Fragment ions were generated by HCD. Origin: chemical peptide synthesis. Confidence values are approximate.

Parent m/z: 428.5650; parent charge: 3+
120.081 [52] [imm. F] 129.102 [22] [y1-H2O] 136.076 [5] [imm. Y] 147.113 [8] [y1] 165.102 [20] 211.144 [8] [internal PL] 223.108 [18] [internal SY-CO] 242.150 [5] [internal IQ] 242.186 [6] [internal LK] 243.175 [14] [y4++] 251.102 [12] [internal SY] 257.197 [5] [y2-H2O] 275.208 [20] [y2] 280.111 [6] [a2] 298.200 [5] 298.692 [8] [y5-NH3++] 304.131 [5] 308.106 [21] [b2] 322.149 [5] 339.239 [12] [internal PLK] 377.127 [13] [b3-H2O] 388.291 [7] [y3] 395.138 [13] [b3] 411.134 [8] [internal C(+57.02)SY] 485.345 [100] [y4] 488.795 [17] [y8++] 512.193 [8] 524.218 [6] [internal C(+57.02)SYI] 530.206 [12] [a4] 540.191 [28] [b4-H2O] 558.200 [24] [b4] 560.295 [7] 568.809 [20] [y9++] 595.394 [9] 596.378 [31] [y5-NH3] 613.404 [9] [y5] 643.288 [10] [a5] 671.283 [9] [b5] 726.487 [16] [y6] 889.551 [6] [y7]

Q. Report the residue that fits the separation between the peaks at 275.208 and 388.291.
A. Here the gap is 113.083, a match for leucine or isoleucine (L/I) with its residue mass of 113.084.

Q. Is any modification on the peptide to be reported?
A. Reportable modification: yes; carbamidomethylation on C2.

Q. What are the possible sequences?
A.
* FC(+57.02)SYIQPLKK: 0.99

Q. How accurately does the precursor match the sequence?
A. Error -0.9 ppm vs. calculated m/z 428.5654.

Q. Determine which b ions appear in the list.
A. b2, b3, b4 and b5.

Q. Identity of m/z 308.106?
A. At m/z 308.106 the ion is b2, which denotes the first 2 residues (FC), charge 1+.